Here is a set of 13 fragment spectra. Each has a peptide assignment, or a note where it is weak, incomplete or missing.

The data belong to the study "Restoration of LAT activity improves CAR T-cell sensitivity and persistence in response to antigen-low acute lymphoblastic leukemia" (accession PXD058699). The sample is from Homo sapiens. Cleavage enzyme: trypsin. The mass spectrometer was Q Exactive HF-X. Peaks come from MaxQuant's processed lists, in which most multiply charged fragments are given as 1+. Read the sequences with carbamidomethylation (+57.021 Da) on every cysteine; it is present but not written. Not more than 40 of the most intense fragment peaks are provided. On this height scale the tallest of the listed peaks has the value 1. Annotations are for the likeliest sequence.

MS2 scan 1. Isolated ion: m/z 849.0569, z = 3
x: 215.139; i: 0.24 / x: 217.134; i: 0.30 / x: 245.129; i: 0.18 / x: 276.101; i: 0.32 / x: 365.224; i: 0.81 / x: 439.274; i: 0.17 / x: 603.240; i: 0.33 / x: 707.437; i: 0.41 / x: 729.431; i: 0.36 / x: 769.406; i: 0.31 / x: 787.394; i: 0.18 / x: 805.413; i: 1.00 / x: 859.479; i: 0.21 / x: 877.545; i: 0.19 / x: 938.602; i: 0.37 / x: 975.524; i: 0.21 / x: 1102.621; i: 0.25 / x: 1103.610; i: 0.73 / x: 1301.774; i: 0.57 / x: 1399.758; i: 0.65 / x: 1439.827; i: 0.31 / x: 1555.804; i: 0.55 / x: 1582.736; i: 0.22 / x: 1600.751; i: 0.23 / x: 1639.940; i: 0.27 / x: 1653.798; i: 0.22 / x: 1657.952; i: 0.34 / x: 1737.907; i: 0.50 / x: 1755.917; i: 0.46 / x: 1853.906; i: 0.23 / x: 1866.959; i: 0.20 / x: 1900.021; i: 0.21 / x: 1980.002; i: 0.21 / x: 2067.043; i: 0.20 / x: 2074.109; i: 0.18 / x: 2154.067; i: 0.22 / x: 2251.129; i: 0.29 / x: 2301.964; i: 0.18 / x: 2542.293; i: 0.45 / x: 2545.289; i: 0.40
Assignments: 365.224 y3 +PSR(+6) | 805.413 y6 +PR(+6)T(ph) | 975.524 y8 +AV | 1399.758 y12 | 1653.798 y14 +SS(ph) | 1853.906 y16 +SI | 276.101 b3 +AGM(ox) | 707.437 y6-H3PO4 | 787.394 y6-H2O | 877.545 y8-H3PO4 | 439.274 y8-H3PO4²⁺ | 1301.774 y12-H3PO4 | 1555.804 y14-H3PO4 | 1755.917 y16-H3PO4
Candidates:
1) AGM(ox)SSNQSISS(ph)PVLDAVPR(+6)T(ph)PSR(+6) (75%)
2) AGM(ox)SSNQSIS(ph)SPVLDAVPR(+6)T(ph)PSR(+6) (5%)
The fragments leave the site open.

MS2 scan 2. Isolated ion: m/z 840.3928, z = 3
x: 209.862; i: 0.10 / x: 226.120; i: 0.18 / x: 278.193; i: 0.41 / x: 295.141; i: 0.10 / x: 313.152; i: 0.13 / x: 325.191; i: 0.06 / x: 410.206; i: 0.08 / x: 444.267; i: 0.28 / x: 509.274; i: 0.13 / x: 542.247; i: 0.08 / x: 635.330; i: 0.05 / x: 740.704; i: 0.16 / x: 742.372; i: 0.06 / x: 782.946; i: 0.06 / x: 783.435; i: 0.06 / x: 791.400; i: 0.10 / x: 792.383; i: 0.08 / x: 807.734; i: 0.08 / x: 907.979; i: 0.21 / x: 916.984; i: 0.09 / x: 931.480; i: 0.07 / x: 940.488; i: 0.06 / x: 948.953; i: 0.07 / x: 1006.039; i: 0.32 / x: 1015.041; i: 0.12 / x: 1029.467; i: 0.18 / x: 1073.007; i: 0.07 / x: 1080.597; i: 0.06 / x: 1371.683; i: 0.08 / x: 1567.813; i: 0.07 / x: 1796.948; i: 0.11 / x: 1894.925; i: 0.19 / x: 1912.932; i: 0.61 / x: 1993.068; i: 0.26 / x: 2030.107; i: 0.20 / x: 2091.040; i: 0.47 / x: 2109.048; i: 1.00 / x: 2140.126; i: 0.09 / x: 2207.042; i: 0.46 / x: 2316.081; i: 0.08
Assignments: 278.193 y2 +PR(+6) | 542.247 y4 +PS(ph) | 2207.042 y19 | 313.152 b3 +SPQ | 410.206 b4 +P | 509.274 b5 +V | 444.267 y4-H3PO4 | 1029.467 y9-H3PO4 | 1912.932 y17-H3PO4 | 2109.048 y19-H3PO4 | 295.141 b3-H2O | 940.488 b18-H3PO4²⁺ | 807.734 precursor-H3PO4³⁺ | 226.120 internal PQ | 325.191 internal QPV
Candidates:
1) SPQPVPSPR(+6)PQSQPPHSS(ph)PS(ph)PR(+6) (70%)
2) SPQPVPSPR(+6)PQSQPPHS(ph)SPS(ph)PR(+6) (15%)
The fragments leave the site open.

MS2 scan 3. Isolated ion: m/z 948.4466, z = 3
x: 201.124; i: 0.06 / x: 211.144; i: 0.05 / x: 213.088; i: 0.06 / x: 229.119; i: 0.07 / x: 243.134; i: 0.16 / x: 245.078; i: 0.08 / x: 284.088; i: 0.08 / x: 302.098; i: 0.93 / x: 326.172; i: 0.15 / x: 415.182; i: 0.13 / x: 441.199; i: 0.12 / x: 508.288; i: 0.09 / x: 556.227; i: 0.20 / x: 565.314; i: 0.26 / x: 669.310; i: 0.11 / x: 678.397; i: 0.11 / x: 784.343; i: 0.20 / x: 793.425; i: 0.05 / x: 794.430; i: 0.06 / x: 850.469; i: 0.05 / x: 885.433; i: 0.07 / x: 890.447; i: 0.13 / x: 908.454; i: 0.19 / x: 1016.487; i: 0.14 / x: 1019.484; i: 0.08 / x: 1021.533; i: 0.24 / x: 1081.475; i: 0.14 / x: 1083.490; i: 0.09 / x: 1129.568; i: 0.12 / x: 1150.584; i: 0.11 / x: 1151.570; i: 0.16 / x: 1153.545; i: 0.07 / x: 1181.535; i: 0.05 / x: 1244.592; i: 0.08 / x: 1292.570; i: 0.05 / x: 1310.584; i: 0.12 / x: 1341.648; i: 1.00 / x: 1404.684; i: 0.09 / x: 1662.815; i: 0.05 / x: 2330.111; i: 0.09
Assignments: 1016.487 y8 | 1129.568 y9 +L | 1244.592 y10 +D | 1341.648 y11 +P | 211.144 b2 +LP | 850.469 b8 | 326.172 internal PDL
Candidates:
1) LPPLNSDIGGSS(ph)ANVPDLMDEFIAER(+6) (45%)
2) LPPLNSDIGGS(ph)SANVPDLMDEFIAER(+6) (40%)
The fragments leave the site open.

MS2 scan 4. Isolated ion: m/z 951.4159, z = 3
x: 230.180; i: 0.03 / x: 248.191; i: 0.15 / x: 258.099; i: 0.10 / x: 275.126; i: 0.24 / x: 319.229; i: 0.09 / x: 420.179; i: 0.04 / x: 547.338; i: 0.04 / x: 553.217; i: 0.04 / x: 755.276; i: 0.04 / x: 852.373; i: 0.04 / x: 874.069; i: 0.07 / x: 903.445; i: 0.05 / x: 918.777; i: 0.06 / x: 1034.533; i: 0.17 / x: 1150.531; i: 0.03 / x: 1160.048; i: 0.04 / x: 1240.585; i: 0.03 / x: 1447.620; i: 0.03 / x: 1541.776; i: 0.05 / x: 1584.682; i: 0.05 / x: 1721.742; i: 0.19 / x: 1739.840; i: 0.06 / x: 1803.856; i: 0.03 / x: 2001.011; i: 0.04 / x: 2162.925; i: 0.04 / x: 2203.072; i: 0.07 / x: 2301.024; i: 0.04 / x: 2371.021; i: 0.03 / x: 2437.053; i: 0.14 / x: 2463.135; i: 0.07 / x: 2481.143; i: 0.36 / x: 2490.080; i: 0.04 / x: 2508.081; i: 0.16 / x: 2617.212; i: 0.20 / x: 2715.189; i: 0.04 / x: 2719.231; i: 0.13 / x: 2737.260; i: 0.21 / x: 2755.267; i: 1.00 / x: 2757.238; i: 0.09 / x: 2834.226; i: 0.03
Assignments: 248.191 y2 +PK(+4) | 319.229 y3 +A | 547.338 y5 +LD | 1034.533 y10 | 1150.531 y20²⁺ | 2715.189 y23 +HYD | 275.126 b2 +HH | 553.217 b4 +YD | 755.276 b6 +SD | 230.180 y2-H2O | 1240.585 y22-H3PO4²⁺ | 2617.212 y23-H3PO4 | 420.179 b3-H2O
Candidates:
1) HHYDSDEK(+4)S(ph)ETR(+6)ENGVTDDLDAPK(+4) (50%)
2) HHYDSDEK(+4)SET(ph)R(+6)ENGVTDDLDAPK(+4) (30%)
3) HHYDS(ph)DEK(+4)SETR(+6)ENGVTDDLDAPK(+4) (5%)
The fragments leave the site open.

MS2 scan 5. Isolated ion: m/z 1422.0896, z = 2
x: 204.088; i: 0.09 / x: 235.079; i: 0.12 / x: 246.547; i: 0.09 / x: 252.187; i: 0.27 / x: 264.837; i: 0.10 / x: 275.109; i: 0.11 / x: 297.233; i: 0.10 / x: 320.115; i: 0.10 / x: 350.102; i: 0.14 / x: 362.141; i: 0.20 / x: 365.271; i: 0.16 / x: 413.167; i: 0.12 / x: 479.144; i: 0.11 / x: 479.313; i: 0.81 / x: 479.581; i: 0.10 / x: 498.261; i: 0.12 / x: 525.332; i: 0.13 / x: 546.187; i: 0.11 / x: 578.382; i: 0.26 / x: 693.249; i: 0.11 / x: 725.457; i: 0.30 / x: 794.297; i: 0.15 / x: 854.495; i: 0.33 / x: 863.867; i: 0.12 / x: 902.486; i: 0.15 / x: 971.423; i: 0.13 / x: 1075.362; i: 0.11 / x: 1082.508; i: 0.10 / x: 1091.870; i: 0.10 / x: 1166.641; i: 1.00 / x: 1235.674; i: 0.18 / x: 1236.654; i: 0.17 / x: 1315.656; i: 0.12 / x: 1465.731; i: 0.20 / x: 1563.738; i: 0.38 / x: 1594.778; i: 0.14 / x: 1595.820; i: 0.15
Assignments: 252.187 y2 +TK(+4) | 365.271 y3 +I | 479.313 y4 +N | 578.382 y5 +V | 725.457 y6 +F | 854.495 y7 +E | 1166.641 y10 +PSQ | 1563.738 y13 +TES(ph) | 362.141 b3 +DVM(ox) | 693.249 b6 +SDE | 794.297 b7 +T | 1235.674 y11-H3PO4 | 1315.656 y11-H2O | 1465.731 y13-H3PO4 | 1594.778 y14-H3PO4 | 546.187 b5-H2O | 350.102 internal M(ox)SD | 479.144 internal M(ox)SDE
Candidates:
1) DVM(ox)SDETNNEETES(ph)PSQEFVNITK(+4) (95%)
Intensity explained: 69%
Backbone bonds with an ion: 11 of 23

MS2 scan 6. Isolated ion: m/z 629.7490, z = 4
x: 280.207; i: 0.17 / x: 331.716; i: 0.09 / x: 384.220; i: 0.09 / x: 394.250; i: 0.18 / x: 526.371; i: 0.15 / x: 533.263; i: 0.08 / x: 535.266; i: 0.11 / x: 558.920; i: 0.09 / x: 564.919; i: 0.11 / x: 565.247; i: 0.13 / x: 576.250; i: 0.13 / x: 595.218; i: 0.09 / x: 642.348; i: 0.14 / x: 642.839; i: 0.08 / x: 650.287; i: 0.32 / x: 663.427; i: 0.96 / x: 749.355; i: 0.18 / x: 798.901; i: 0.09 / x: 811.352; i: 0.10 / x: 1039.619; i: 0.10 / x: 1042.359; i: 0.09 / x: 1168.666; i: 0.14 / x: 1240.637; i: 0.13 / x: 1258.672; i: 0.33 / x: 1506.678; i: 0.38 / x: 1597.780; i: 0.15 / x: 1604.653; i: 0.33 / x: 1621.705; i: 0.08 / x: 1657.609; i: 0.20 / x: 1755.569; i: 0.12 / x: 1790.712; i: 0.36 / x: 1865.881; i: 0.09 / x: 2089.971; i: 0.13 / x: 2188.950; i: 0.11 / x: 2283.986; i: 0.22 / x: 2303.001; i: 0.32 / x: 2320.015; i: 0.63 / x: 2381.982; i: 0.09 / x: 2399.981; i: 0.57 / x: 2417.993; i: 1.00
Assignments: 280.207 y2 +VR(+6) | 394.250 y3 +N | 526.371 y4 +K(+4) | 663.427 y5 +H | 1039.619 y8 +K(+4)ED | 1168.666 y9 +E | 642.348 y10²⁺ +D | 1755.569 b15-H3PO4
Candidates:
1) DDSHS(ph)AEDS(ph)EDEK(+4)EDHK(+4)NVR(+6) (50%)
2) DDS(ph)HSAEDS(ph)EDEK(+4)EDHK(+4)NVR(+6) (40%)
The fragments leave the site open.

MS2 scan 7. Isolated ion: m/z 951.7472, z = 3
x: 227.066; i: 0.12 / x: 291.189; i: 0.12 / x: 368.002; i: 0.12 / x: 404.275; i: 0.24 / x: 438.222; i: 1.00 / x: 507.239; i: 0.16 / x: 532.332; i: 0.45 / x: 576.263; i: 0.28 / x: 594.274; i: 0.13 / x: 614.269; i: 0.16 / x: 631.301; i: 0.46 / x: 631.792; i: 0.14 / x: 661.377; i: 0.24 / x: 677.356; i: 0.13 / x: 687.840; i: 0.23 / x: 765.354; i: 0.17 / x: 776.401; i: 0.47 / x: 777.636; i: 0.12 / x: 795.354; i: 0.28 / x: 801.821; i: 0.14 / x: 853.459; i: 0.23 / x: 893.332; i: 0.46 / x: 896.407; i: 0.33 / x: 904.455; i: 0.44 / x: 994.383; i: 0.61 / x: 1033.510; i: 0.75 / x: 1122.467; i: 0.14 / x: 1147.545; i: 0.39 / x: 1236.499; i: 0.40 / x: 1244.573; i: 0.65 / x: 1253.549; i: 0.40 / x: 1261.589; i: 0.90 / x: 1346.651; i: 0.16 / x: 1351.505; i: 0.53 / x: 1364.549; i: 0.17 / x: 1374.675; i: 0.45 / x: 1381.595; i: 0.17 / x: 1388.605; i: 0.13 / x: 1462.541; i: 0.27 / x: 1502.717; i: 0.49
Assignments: 438.222 y3 +PCR(+6) | 893.332 y7 | 994.383 y8 +T | 1236.499 y10 +NQ | 1351.505 y11 +D | 291.189 b2 +R(+6)Q | 404.275 b3 +L | 532.332 b4 +Q | 661.377 b5 +E | 776.401 b6 +D | 904.455 b7 +Q | 1033.510 b8 +E | 1147.545 b9 +N | 1261.589 b10 +N | 631.301 b10²⁺ | 1374.675 b11 +L | 687.840 b11²⁺ | 1502.717 b12 +Q | 507.239 y4-H3PO4 | 594.274 y5-H3PO4 | 795.354 y7-H3PO4 | 896.407 y8-H3PO4 | 1253.549 y11-H3PO4 | 1381.595 y12-H3PO4 | 1462.541 y12-NH3 | 1244.573 b10-NH3
Candidates:
1) R(+6)QLQEDQENNLQDNQTSNSS(ph)PCR(+6) (90%)
2) R(+6)QLQEDQENNLQDNQTSNS(ph)SPCR(+6) (5%)
The fragments leave the site open.
Intensity explained: 83%
Backbone bonds with an ion: 15 of 22

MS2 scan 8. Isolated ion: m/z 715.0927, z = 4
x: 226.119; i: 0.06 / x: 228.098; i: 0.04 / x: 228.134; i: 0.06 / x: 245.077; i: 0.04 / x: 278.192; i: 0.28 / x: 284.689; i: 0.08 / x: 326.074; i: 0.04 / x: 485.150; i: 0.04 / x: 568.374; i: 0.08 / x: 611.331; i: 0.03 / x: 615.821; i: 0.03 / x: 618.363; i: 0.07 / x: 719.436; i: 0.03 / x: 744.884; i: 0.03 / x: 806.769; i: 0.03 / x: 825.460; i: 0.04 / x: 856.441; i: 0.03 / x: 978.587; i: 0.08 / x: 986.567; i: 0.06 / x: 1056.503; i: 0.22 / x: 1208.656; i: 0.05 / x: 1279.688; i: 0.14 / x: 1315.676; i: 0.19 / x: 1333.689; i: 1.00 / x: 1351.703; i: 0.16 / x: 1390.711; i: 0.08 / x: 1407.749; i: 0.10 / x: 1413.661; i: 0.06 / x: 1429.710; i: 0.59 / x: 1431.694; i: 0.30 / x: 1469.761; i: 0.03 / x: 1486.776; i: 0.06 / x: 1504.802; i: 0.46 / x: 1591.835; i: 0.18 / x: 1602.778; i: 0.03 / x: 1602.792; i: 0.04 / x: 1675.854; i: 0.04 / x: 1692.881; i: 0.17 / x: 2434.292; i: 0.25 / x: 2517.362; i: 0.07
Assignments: 568.374 y4 | 284.689 y4²⁺ | 1602.778 y13 | 326.074 b3 +SGT(ph) | 1208.656 y10-H3PO4 | 1279.688 y11-H3PO4 | 1407.749 y12-H3PO4 | 1504.802 y13-H3PO4 | 1591.835 y14-H3PO4 | 1692.881 y15-H3PO4 | 2434.292 y22-H3PO4 | 228.098 b3-H3PO4 | 856.441 b9-H3PO4
Candidates:
1) SGT(ph)PPR(+6)QGSITSPQANEQSVT(ph)PQR(+6)R(+6) (30%)
2) S(ph)GTPPR(+6)QGSITSPQANEQSVT(ph)PQR(+6)R(+6) (30%)
3) SGT(ph)PPR(+6)QGSITSPQANEQS(ph)VTPQR(+6)R(+6) (15%)
4) S(ph)GTPPR(+6)QGSITSPQANEQS(ph)VTPQR(+6)R(+6) (15%)
The fragments leave the site open.

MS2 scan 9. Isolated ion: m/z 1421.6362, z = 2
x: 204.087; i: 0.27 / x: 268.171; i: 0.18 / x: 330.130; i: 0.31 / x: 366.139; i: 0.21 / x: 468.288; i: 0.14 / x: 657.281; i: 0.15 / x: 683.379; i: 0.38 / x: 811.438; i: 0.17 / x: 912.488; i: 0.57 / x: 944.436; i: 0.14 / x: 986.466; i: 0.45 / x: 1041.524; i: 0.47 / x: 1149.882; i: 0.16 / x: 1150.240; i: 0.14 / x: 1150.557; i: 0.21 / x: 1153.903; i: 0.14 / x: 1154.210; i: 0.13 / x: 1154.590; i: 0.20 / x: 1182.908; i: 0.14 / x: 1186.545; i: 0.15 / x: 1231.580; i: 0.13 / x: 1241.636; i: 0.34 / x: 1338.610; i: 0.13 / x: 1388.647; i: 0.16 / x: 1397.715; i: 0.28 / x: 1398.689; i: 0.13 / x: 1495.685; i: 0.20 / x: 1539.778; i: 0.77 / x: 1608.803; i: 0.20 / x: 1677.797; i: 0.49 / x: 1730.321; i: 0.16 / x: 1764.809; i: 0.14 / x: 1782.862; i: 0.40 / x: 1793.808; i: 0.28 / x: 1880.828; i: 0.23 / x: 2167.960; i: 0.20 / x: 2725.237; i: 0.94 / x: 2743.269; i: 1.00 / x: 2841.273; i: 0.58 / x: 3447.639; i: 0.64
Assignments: 268.171 y2 +SR(+6) | 468.288 y4 +SL | 683.379 y6 +SQ | 811.438 y7 +Q | 912.488 y8 +T | 1041.524 y9 +E | 1154.590 y10 +L | 1241.636 y11 +S | 1539.778 y14 +PSN | 1793.808 y16 +SS(ph) | 1880.828 y17 +S | 2167.960 y20 +SSL | 1608.803 y15-H3PO4 | 1782.862 y17-H3PO4 | 657.281 b7-H2O | 944.436 b10-H2O
Candidates:
1) SQSSEGVSSLSSS(ph)PSNSLETQSQSLSR(+6) (95%)
Intensity explained: 40%
Backbone bonds with an ion: 12 of 26

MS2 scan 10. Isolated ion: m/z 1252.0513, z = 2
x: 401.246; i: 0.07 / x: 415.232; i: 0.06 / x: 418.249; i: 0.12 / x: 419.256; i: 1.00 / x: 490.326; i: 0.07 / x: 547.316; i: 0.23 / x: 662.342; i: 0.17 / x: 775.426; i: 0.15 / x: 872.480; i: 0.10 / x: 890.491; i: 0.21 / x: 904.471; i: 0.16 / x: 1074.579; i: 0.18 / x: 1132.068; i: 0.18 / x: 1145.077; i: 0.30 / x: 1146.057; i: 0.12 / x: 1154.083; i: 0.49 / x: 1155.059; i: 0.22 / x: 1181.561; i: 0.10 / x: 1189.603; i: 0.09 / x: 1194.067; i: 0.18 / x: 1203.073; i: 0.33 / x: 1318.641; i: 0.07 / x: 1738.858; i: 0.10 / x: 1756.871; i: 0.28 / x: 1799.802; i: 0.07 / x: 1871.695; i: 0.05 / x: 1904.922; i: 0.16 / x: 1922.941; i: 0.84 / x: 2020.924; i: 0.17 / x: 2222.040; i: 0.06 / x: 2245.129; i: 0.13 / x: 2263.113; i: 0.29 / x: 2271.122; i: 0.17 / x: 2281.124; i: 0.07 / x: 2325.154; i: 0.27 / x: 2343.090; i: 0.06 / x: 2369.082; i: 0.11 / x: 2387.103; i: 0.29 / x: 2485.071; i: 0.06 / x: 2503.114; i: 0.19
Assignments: 490.326 y3 +FR(+6)R(+6) | 890.491 y7 | 1756.871 y15 | 2020.924 y17 +PS(ph) | 872.480 y7-H2O | 1738.858 y15-H2O | 1922.941 y17-H3PO4 | 1203.073 precursor-H3PO4²⁺
Candidates:
1) LSTT(ph)PS(ph)PTSSLHEDGVEDFR(+6)R(+6) (45%)

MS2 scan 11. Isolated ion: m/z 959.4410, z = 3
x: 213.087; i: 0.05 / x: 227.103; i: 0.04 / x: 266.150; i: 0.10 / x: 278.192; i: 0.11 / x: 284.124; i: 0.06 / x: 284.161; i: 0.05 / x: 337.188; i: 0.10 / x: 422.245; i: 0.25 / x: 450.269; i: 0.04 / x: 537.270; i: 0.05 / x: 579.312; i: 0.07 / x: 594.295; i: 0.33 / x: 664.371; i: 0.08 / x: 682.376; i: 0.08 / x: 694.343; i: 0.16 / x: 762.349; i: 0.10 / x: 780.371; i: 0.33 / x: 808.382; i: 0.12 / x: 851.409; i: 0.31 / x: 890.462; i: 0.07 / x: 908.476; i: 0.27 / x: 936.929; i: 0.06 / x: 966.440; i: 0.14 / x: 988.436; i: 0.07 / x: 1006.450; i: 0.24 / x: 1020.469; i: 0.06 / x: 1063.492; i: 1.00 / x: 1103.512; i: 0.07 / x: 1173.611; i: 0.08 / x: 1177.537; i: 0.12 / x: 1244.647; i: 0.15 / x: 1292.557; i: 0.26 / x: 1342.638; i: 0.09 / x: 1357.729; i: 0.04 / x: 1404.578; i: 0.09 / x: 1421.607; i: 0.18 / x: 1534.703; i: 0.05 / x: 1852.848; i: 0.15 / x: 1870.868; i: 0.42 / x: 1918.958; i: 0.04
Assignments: 278.192 y2 +PR(+6) | 422.245 y4 +GS | 537.270 y5 +D | 594.295 y6 +G | 780.371 y7 +W | 851.409 y8 +A | 966.440 y9 +D | 1063.492 y10 +P | 1177.537 y11 +N | 1292.557 y12 +D | 1421.607 y13 +E | 1534.703 y14 +L | 1870.868 y18 | 1006.450 b9 | 1103.512 b10 +P | 1342.638 b13 +PAA | 1404.578 y13-NH3 | 1852.848 y18-H2O | 284.161 b3-H2O | 682.376 b7-H3PO4 | 762.349 b7-H2O | 908.476 b9-H3PO4 | 988.436 b9-H2O | 1173.611 b12-H3PO4 | 1244.647 b13-H3PO4 | 1357.729 b14-H3PO4 | 213.087 internal PD | 227.103 internal PE | 266.150 internal PPA | 284.124 internal PDA | 337.188 internal PPAA | 450.269 internal PPAAL | 579.312 internal PPAALE
Candidates:
1) ITSIS(ph)PTPEPPAALEDNPDAWGDGSPR(+6) (55%)
2) ITSISPT(ph)PEPPAALEDNPDAWGDGSPR(+6) (20%)
3) ITS(ph)ISPTPEPPAALEDNPDAWGDGSPR(+6) (15%)
4) IT(ph)SISPTPEPPAALEDNPDAWGDGSPR(+6) (10%)
The fragments leave the site open.

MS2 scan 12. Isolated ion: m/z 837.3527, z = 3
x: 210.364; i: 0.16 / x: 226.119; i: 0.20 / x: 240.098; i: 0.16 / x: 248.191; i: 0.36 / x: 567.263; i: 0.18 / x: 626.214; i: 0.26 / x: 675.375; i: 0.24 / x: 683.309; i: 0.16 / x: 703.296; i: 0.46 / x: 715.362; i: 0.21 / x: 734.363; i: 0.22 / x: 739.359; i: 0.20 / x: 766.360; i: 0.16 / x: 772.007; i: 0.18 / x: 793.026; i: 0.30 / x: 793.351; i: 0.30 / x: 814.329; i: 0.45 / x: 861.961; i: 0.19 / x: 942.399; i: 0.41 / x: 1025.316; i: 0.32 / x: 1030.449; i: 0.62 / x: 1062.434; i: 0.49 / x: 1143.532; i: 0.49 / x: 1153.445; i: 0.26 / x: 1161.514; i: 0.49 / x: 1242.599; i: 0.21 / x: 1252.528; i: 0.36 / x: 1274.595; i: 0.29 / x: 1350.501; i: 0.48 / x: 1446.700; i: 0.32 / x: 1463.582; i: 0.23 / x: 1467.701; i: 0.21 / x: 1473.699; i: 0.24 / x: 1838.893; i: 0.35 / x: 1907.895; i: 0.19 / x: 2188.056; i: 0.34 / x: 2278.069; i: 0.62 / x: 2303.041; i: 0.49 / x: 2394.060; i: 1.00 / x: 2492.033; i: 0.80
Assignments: 248.191 y2 +PK(+4) | 703.296 y7 | 1030.449 y10 +AQQ | 1143.532 y11 +L | 1242.599 y12 +V | 1467.701 y14 +PQ | 734.363 y14²⁺ | 1838.893 y17 +PHH | 814.329 y8-NH3 | 942.399 y9-NH3 | 1907.895 y18-H3PO4 | 240.098 b2-H2O | 1025.316 b8-H2O | 626.214 b10-NH3²⁺ | 1350.501 b11-NH3 | 1463.582 b12-NH3
Candidates:
1) QESCS(ph)PHHPQVLAQQGSGSS(ph)PK(+4) (60%)
2) QES(ph)CSPHHPQVLAQQGSGSS(ph)PK(+4) (10%)
3) QESCS(ph)PHHPQVLAQQGS(ph)GSSPK(+4) (10%)
4) QESCS(ph)PHHPQVLAQQGSGS(ph)SPK(+4) (5%)
The fragments leave the site open.

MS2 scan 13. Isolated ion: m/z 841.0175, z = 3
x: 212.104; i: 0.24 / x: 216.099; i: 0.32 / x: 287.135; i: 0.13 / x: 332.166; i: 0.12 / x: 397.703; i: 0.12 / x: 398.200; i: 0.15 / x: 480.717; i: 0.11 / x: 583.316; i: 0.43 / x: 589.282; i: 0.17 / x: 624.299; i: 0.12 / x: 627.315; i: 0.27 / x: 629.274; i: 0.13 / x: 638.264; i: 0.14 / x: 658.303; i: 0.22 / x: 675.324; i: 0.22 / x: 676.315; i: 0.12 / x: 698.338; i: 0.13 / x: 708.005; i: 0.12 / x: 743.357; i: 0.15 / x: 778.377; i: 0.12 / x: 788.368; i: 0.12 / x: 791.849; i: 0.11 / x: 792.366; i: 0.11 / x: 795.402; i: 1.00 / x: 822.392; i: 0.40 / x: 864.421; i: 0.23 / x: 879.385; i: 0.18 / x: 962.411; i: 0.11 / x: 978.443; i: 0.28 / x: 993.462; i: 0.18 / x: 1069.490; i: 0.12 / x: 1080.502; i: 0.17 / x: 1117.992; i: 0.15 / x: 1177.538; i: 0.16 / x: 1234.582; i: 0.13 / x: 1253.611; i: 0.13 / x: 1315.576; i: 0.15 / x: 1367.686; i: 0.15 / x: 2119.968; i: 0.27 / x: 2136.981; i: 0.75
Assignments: 583.316 y5 | 698.338 y6 +D | 795.402 y7 +P | 398.200 y7²⁺ | 962.411 y8 +S(ph) | 638.264 y11²⁺ +PSE | 778.377 y7-NH3 | 864.421 y8-H3PO4 | 993.462 y9-H3PO4 | 1080.502 y10-H3PO4 | 1177.538 y11-H3PO4 | 589.282 y11-H3PO4²⁺ | 676.315 y13-H3PO4²⁺
Candidates:
1) GLPNGPT(ph)HAFSSPSES(ph)PDSTVDR(+6) (50%)
2) GLPNGPTHAFSS(ph)PSES(ph)PDSTVDR(+6) (25%)
3) GLPNGPTHAFS(ph)SPSES(ph)PDSTVDR(+6) (10%)
The fragments leave the site open.